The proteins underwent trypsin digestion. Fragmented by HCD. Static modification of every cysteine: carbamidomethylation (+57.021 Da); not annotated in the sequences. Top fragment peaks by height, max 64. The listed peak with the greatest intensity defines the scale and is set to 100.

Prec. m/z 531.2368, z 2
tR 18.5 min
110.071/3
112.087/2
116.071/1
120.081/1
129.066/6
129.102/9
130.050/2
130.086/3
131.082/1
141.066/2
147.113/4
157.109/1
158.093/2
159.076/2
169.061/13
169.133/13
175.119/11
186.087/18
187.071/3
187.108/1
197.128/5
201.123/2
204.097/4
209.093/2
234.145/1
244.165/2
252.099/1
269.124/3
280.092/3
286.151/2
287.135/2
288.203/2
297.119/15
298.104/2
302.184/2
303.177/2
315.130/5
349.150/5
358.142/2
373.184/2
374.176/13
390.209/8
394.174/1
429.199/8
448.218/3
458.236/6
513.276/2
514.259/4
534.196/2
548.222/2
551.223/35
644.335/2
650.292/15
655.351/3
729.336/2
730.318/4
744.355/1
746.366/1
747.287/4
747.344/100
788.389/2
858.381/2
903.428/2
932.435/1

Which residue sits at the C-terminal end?
Residue: arginine (R).

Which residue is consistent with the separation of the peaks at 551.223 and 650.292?
Spacing 99.069 -> valine (V), residue mass 99.068.

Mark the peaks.
175.119 [y1 +R]; 551.223 [y4 +CSQ[+0.9840]]; 650.292 [y5 +V]; 747.344 [y6 +P]; 374.176 [y6 2+]; 187.071 [b2 +EG]; 315.130 [b3 +Q]; 157.109 [y1-H2O]; 158.093 [y1-NH3]; 286.151 [y2-H2O]; 373.184 [y3-H2O]; 534.196 [y4-NH3]; 729.336 [y6-H2O]; 730.318 [y6-NH3]; 858.381 [y7-NH3]; 429.199 [y7-H2O 2+]; 169.061 [b2-H2O]; 297.119 [b3-H2O]; 298.104 [b3-NH3]; 394.174 [b4-H2O]; 159.076 [a2]; 287.135 [a3]; 169.133 [int. PV-CO]; 186.087 [int. GQ]; 197.128 [int. PV]; 112.087 [imm. R-NH3]

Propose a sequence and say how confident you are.
EGQPVCSQ[+0.9840]R - firm, 99%

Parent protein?
Integrin beta-3 (ITGB3, P05106), residues 516 to 524.

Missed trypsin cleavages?
None were missed.

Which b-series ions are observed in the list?
b2 and b3.

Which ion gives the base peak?
The signal at m/z 747.344 corresponds to y6, namely the last 6 residues (PVCSQR), charge 1+.